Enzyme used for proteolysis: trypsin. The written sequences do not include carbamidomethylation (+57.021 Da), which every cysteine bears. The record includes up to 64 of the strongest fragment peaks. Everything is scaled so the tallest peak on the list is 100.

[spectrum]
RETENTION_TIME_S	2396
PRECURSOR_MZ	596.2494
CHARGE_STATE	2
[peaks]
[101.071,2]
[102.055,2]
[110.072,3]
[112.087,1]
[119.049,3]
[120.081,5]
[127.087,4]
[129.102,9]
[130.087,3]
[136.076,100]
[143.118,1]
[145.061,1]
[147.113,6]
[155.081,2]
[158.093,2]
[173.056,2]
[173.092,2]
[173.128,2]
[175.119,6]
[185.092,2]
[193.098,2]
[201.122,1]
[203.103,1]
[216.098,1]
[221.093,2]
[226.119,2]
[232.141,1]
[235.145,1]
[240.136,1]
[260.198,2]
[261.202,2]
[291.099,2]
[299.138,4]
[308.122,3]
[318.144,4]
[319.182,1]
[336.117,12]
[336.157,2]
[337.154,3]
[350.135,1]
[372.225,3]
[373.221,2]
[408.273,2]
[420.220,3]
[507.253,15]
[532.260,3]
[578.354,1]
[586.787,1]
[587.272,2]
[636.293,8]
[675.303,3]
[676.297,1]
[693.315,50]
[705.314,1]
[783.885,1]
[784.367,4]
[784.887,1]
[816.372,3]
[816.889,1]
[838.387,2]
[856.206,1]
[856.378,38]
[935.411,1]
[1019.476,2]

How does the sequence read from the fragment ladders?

At charge 2+, a precursor m/z of 596.2494 gives a neutral mass of 1190.484 Da.

The y ions, taken from the C-terminus, build up from water plus a proton (19.018):
y1 175.119: +156.101 = R
y2 232.141: +57.022 = G
y4 420.220: +188.079 = a gap consistent with G + M, or S + T
y5 507.253: +87.033 = S
y6 636.293: +129.040 = E
y7 693.315: +57.022 = G
y8 856.378: +163.063 = Y
The last y ion falls 335.11 short of MH+, which corresponds to a stretch that the mass alone does not identify

Series: b; read from: N-terminus; start: a proton (1.007):
b2 173.056: +172.049 = a gap consistent with D + G
b3 336.117: +163.061 = Y

Partial sequence: [172.049 Da]YYGES[188.079 Da]GR.

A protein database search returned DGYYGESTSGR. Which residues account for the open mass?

Gap 172.049 -> DG (172.048)
Gap 188.079 -> TS (188.080)
Its calculated mass is 1190.484 Da, and the precursor gives 1190.484.

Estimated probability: 0.99
Fragment assignments:
- imm(Y), 136.076
- y7, 693.315
- y8, 856.378
- y5, 507.253
- b3, 336.117
- y6, 636.293
- y1, 175.119
- y4, 420.220
- a3, 308.122
- y7-H2O, 675.303
- GY internal, 221.093
- b2, 173.056
- GY-CO internal, 193.098
- y1-NH3, 158.093
- imm(E), 102.055
- y2, 232.141
- a2, 145.061
- imm(R-NH3), 112.087
- y7-NH3, 676.297
- YGE internal, 350.135